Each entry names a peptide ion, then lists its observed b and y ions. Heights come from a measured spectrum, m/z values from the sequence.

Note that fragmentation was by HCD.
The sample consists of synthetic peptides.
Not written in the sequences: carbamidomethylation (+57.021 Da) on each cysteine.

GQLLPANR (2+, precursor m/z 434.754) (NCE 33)
175.119 17 y_1
186.087 62 b_2
229.130 9 y_4++
285.672 1 y_5++
289.162 2 y_2
299.171 32 b_3
360.199 3 y_3
412.255 1 b_4
457.252 100 y_4
570.336 31 y_5
683.420 32 y_6

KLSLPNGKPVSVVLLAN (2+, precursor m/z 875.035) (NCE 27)
133.061 11 y_1
204.098 12 y_2
242.186 6 b_2
317.182 8 y_3
430.266 8 y_4
442.302 35 b_4
610.872 11 b_12++
653.398 10 b_6
660.406 23 b_13++
716.948 100 b_14++
773.490 99 b_15++
809.009 74 b_16++
838.515 17 b_8
1034.636 14 b_10
1307.768 8 y_13

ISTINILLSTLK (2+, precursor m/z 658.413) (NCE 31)
147.113 8 y_1
201.123 28 b_2
260.197 8 y_2
302.171 15 b_3
361.245 14 y_3
415.255 6 b_4
448.277 44 y_4
451.289 1 y_8++
507.832 2 y_9++
529.298 9 b_5
558.355 1 y_10++
561.361 39 y_5
601.871 1 y_11++
642.382 8 b_6
674.445 75 y_6
755.466 5 b_7
787.529 31 y_7
868.550 1 b_8
901.572 100 y_8
955.582 1 b_9
1014.656 27 y_9
1115.703 30 y_10
1202.735 35 y_11

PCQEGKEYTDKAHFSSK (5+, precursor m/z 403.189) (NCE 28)
147.113 33 y_1
226.119 14 y_6+++
234.145 39 y_2
234.626 50 y_4++
258.091 42 b_2
268.817 6 y_7+++
303.156 17 y_5++
321.177 100 y_3
338.674 30 y_6++
340.842 7 y_9+++
386.149 46 b_3
395.196 13 y_10+++
402.722 81 y_7++
415.179 31 b_7++
438.210 7 y_11+++
446.199 6 b_11+++
460.235 51 y_8++
468.245 60 y_4
480.909 8 y_12+++
496.711 29 b_8++
499.916 20 y_13+++
510.759 43 y_9++
515.192 37 b_4
515.565 91 b_13+++
542.930 8 y_14+++
572.213 13 b_5
592.291 29 y_10++
604.748 8 b_10++
605.304 22 y_5
656.812 12 y_11++
676.341 19 y_6
700.308 9 b_6
829.351 6 b_7

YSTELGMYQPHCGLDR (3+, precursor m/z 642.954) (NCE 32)
175.119 13 y_1
251.103 11 b_2
290.146 2 y_2
379.174 5 y_6++
403.230 1 y_3
427.701 20 y_7++
460.251 8 y_4
481.193 3 b_4
491.730 2 y_8++
573.261 12 y_9++
594.277 2 b_5
620.282 14 y_5
638.782 5 y_10++
667.292 38 y_11++
723.834 23 y_12++
734.305 16 b_12++
757.341 9 y_6
788.356 4 y_13++
838.880 5 y_14++
854.394 100 y_7
882.396 5 y_15++
982.452 14 y_8
1145.516 14 y_9
1276.556 3 y_10
1333.578 8 y_11
1446.662 2 y_12

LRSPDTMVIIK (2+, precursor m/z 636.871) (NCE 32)
147.113 59 y_1
260.197 31 y_2
373.281 18 y_3
401.200 16 b_7++
569.304 18 b_5
801.392 49 b_7
900.461 100 b_8
1013.545 80 b_9
1126.629 24 b_10

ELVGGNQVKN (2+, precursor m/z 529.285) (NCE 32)
133.061 12 y_1
243.134 53 b_2
261.156 39 y_2
342.202 1 b_3
360.224 9 y_3
408.222 7 y_8++
488.283 3 y_4
602.326 6 y_5
659.347 15 y_6
698.347 4 b_7
716.369 100 y_7
797.415 3 b_8
815.437 55 y_8
928.521 1 y_9